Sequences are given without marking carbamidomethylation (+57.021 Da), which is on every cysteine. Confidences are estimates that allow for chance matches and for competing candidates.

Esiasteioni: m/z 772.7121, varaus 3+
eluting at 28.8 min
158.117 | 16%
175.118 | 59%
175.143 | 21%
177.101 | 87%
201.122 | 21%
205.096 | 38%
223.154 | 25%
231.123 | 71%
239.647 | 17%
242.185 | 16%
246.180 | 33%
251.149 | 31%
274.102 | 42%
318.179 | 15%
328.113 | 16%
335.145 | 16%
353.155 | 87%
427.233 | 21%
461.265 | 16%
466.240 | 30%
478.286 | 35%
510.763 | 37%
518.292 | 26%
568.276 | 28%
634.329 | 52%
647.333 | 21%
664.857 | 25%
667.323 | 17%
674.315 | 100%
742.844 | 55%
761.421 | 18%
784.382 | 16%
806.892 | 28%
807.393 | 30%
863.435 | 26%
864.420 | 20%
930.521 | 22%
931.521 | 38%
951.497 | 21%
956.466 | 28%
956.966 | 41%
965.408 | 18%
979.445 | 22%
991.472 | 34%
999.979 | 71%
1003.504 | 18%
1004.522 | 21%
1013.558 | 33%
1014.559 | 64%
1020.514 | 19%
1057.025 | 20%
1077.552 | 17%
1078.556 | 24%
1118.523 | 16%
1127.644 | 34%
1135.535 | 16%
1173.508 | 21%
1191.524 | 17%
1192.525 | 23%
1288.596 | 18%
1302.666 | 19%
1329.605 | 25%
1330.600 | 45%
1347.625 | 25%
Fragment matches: 674.315 = y11++ | 177.101 = a2 | 999.979 = y17++ | 175.118 = y1 | 742.844 = y12++ | 1330.600 = y11-NH3 | 274.102 = internal SGE | 956.966 = y16++ isotope | 205.096 = b2 | 510.763 = y8++ | 478.286 = y3 | 991.472 = y17-NH3++ | 807.393 = y13++ isotope | 568.276 = y9++ | 956.466 = y16++ | 806.892 = y13++ | 863.435 = y14++ | 1329.605 = y11-H2O | 1347.625 = y11 | 201.122 = internal IS | 951.497 = b9-H2O | 1020.514 = y8 | 239.647 = y3++ | 1118.523 = y9-NH3 | 328.113 = internal PDD | 461.265 = y3-NH3 | 1135.535 = y9 | 242.185 = internal IK | 318.179 = b3
Proposed sequence: GFISGEIKHPDDLAENDFRR
Chance of being right: 0.99
Modified residues: none
Formula: C101H154N30O33
Theoretical neutral mass: 2315.1295 Da
Precursor error: -6.5 ppm
Bonds covered: 11 of 19
Measured neutral mass: 2315.114 Da
Order not fixed by the main ion series: G1-F2, G5-E6, P10-D11, L13-D17, F18-R19

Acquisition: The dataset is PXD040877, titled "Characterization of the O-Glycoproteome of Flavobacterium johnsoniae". The specimen is from Flavobacterium johnsoniae UW101. The protease here was trypsin. MS used: Orbitrap Fusion Lumos.